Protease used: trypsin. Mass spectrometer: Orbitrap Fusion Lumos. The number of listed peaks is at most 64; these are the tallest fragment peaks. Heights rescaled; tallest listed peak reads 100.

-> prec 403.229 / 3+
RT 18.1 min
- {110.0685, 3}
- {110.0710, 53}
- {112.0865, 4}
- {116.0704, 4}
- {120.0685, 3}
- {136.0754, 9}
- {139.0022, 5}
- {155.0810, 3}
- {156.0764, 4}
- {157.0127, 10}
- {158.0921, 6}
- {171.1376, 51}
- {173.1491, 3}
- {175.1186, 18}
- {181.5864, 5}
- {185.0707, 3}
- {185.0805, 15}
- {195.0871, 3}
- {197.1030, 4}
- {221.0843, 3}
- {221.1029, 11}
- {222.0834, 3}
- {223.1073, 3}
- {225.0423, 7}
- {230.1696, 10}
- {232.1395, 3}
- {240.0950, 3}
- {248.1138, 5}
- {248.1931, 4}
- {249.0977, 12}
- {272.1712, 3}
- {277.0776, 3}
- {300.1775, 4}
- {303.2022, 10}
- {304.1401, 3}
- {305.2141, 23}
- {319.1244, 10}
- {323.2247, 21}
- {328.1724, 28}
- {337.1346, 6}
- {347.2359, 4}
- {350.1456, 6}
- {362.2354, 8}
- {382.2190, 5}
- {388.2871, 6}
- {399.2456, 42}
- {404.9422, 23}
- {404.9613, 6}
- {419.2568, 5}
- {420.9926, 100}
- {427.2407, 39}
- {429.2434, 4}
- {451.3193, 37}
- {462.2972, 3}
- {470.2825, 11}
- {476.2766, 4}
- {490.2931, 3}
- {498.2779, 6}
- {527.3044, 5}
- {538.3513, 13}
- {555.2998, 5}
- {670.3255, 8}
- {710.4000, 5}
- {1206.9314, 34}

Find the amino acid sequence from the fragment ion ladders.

The 3+ precursor ion, m/z 403.229, has neutral mass 1206.665 Da.

From the C-terminus, the y series, with water plus one proton (19.018) as its origin:
y1 451.3193: +432.3015 = K(+304.21)
y2 538.3513: +87.0320 = S
y4 710.4000: +172.0487 = a gap (could be D + G, in either order)
Interval from the last y ion to the full peptide (MH+): 497.27 = an unresolved gap

b ladder (N-terminus first), start = proton (1.007):
b ion 328.1724: +327.1651 = an unresolved gap
b ion 427.2407: +99.0683 = V
b ion 498.2779: +71.0372 = A
b ion 555.2998: +57.0219 = G
b ion 670.3255: +115.0257 = D
Final b -> MH+ less water: 519.34 = a gap (could be K(+304.21) + S, in either order)

Combined: [327.1651 Da]VAGDSK[+304.2071]. These steps give only the mass of each gap.

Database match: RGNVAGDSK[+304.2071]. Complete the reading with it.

327.1651 Da is RGN, whose residues add up to 327.166.
Total: 1206.664 Da calculated, 1206.665 Da from the precursor.

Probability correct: 0.99
Assigned peaks: 399.2456 a4, 427.2407 b4, 451.3193 y1, 328.1724 b3, 305.2141 cleaved tag, 538.3513 y2, 470.2825 a5, 670.3255 b7, 498.2779 b5, 382.2190 y5-H2O^2, 555.2998 b6, 710.4000 y4, 527.3044 a6, 112.0865 imm R-NH3, 197.1030 b2-NH3, 156.0764 b3-NH3^2, 300.1775 a3